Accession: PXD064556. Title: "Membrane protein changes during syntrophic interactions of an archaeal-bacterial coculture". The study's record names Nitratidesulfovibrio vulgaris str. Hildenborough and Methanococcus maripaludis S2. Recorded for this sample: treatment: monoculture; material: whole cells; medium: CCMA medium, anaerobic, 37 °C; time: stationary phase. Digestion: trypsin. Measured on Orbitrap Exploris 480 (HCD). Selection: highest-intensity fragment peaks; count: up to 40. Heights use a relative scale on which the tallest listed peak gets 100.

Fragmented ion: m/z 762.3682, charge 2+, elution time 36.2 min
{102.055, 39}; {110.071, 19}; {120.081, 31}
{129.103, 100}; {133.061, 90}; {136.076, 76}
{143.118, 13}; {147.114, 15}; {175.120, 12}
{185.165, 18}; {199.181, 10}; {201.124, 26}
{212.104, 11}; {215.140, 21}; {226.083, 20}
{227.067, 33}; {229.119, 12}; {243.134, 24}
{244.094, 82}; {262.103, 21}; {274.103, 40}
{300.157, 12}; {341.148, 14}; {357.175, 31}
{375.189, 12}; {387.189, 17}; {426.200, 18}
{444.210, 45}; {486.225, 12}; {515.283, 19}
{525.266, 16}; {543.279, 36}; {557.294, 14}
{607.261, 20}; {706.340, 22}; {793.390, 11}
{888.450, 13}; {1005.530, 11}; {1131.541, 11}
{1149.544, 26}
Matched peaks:
  133.061 y1
  262.103 y2
  375.189 y3
  274.103 b3
  387.189 b4
  444.210 b5
  543.279 b6
  706.340 b7
  1149.544 b11
  244.094 y2-H2O
  357.175 y3-H2O
  486.225 y4-H2O
  426.200 b5-H2O
  525.266 b6-H2O
  888.450 b9-H2O
  1131.541 b11-H2O
  515.283 a6
  201.124 int SL
  215.140 int EL-CO
  243.134 int EL
  300.157 int GEL
  102.055 immonium E
  136.076 immonium Y
What it could be:
#1 SGELGVYSLNELEN 99%
PTMs: none; Elemental formula: C65H102N16O26; Backbone bonds with an ion: 8 of 13; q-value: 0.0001; From protein: Carbamoyl phosphate synthase large chain (carB, Q6LYH8); Location: 1068-1081; Organism: Methanococcus maripaludis; Precursor neutral mass: 1522.722 Da